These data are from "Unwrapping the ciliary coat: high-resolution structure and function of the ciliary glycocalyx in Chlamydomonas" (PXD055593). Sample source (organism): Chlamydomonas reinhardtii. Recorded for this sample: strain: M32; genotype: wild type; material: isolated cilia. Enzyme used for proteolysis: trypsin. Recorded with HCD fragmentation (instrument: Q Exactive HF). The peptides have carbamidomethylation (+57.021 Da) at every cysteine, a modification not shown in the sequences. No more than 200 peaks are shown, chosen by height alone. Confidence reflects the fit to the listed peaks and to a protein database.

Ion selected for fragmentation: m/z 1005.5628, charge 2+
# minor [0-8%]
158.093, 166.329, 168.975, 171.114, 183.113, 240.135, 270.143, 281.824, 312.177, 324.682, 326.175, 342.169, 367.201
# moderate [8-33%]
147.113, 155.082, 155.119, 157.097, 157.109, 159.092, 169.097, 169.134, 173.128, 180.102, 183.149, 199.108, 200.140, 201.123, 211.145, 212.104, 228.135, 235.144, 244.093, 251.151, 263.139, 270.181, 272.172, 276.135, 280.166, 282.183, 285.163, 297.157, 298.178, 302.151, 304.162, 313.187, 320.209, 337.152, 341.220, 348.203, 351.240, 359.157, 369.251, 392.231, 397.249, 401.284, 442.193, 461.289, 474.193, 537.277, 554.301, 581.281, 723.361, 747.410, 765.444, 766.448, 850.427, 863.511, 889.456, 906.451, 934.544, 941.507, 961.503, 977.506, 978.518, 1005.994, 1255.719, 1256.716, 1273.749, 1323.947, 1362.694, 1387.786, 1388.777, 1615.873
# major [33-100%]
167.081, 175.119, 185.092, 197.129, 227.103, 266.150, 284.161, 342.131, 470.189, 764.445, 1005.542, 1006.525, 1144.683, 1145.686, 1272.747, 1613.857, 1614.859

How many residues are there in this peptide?
Number of residues: 18.

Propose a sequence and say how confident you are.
{"VPSIPEDQPLAVPIHIER": 0.99}

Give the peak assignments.
y1-H2O (157.109), y1-NH3 (158.093), a2 (169.134), y1 (175.119), b2 (197.129), b3-H2O (266.150), internal PSI-H2O (280.166), internal PLA (282.183), b3 (284.161), b3 isotope (285.163), internal PSI (298.178), y2 (304.162), internal PED (342.131), internal PIH (348.203), a4 (369.251), b4 (397.249), internal PIHI (461.289), internal PEDQ (470.189), y4-NH3 (537.277), y4 (554.301), y6-NH3 (747.410), y6 (764.445), y6 isotope (765.444), y6 2nd isotope (766.448), y7 (863.511), y8 (934.544), y10 (1144.683), y10 isotope (1145.686), y11-NH3 (1255.719), y11-NH3 isotope (1256.716), y11 (1272.747), y11 isotope (1273.749), y12 (1387.786), y14 (1613.857), y14 isotope (1614.859), y14 2nd isotope (1615.873)

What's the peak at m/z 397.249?
m/z 397.249 is due to b4, that is, the first 4 residues (VPSI), charge 1+.